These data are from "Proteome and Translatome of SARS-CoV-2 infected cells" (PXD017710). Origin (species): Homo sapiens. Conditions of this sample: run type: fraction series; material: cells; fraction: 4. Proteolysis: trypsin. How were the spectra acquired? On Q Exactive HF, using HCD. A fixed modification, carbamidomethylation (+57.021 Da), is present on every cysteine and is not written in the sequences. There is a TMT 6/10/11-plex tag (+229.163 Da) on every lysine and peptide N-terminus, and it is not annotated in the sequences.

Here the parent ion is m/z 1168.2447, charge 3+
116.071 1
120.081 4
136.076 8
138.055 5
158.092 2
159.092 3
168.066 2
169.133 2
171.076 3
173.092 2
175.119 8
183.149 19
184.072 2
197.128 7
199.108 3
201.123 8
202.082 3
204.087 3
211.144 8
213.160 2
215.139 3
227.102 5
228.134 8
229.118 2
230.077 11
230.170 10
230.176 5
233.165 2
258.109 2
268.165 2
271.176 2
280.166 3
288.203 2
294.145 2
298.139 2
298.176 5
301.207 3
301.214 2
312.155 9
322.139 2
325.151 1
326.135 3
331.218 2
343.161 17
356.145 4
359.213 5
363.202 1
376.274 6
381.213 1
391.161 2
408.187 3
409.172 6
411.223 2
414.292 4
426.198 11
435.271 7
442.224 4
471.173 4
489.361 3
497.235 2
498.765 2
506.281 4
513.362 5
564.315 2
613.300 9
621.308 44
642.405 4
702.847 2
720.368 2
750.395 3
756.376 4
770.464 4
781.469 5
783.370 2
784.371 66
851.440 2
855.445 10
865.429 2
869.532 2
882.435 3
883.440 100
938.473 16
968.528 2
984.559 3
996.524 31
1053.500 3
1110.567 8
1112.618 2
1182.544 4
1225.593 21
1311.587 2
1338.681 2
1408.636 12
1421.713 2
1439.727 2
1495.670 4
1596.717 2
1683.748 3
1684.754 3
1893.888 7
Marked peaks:
175.119: y1 +R
288.203: y2 +L
435.271: y3 +F
564.315: y4 +E
750.395: y5 +W
851.440: y6 +T
938.473: y7 +S
1053.500: y8 +D
1182.544: y9 +E
1311.587: y10 +E
1408.636: y11 +P
1495.670: y12 +S
1596.717: y13 +T
1683.748: y14 +S
1893.888: y16 +PI
359.213: b1 +E
506.281: b2 +F
621.308: b3 +D
784.371: b4 +Y
883.440: b5 +V
996.524: b6 +I
1110.567: b7 +N
1225.593: b8 +D
1338.681: b9 +L
1439.727: b10 +T
158.092: y1-17
271.176: y2-17
865.429: b5-18
1421.713: b10-18
331.218: a1
756.376: a4
855.445: a5
968.528: a6
169.133: internal-VP-28
173.092: internal-TA
183.149: internal-PI-28
197.128: internal-VP
199.108: internal-PE-28
201.123: internal-IS
202.082: internal-ND-28
211.144: internal-PI
213.160: internal-VI
215.139: internal-LT
227.102: internal-PE
228.134: internal-IN
229.118: internal-DL
230.077: internal-ND
268.165: internal-AVP
280.166: internal-PIS-18
298.176: internal-PIS
343.161: internal-IND
356.145: internal-PEE
471.173: internal-PEED
120.081: immonium F
136.076: immonium Y
159.092: immonium W
230.170: whole tag
1684.754: y14+i
Putative peptide: EFDYVINDLTAVPISTSPEEDSTWEFLR [near certain, 99%]
Modifications: only the fixed ones
Theoretical neutral mass: 3501.7031 Da
Bonds covered: 25 of 27
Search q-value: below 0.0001
Protein match: Spermine synthase (SMS, P52788)
Protein's organism: Homo sapiens
Order not fixed by the main ion series: A11-V12, P13-I14